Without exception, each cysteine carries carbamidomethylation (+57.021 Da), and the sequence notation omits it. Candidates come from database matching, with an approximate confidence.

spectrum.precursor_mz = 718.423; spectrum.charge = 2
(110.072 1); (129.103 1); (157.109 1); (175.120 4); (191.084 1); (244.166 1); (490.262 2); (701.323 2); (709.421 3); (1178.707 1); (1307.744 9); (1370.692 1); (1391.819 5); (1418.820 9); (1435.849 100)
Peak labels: nothing assigned
Rank 1: unassigned

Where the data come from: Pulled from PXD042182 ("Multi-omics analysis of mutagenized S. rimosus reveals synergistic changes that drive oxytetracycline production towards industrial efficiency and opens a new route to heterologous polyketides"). Organism: Streptomyces rimosus subsp. rimosus. The sample: material: cells. Protease used: trypsin. Instrument for these spectra: Q Exactive HF. Processing: isotope clusters collapsed and converted to charge 1; other peaks left as measured.